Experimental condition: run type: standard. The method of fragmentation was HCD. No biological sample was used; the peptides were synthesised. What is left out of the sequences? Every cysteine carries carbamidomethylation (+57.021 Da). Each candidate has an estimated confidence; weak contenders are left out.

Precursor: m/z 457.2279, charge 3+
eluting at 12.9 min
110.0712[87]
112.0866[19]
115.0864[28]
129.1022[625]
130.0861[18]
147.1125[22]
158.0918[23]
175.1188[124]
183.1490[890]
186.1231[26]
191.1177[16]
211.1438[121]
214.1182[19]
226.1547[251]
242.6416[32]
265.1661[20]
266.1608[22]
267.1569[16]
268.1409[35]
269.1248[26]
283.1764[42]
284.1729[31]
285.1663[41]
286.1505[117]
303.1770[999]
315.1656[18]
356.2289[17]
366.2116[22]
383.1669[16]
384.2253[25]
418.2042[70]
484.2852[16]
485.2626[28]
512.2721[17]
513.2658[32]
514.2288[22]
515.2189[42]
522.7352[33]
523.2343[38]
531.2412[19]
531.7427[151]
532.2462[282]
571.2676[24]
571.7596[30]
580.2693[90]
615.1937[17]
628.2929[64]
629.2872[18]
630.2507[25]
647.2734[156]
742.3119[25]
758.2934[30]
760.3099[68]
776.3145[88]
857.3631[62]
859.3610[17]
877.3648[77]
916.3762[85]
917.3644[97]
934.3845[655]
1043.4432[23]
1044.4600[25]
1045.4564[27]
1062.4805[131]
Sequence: PLPKGTEDNDQR (0.99)
Mass error: -1.1 ppm; Cleavages seen: 10 of 11; Observed mass: 1368.662 Da
Peak labels:
112.0866 → Imm-R-NH3
158.0918 → y1-NH3
175.1188 → y1
183.1490 → a2
186.1231 → internal KG
211.1438 → b2
226.1547 → internal PK
283.1764 → internal PKG
285.1663 → y2-H2O
286.1505 → y2-NH3
303.1770 → y2
384.2253 → internal PKGT
418.2042 → y3
513.2658 → internal PKGTE
515.2189 → y4-NH3
522.7352 → y9-H2O++
523.2343 → y9-NH3++
531.7427 → y9++
532.2462 → y4
571.2676 → y10-H2O++
571.7596 → y10-NH3++
580.2693 → y10++
628.2929 → y11-NH3++
630.2507 → y5-NH3
647.2734 → y5
776.3145 → y6
859.3610 → y7-H2O
877.3648 → y7
916.3762 → y8-H2O
917.3644 → y8-NH3
934.3845 → y8
1044.4600 → y9-H2O
1045.4564 → y9-NH3
1062.4805 → y9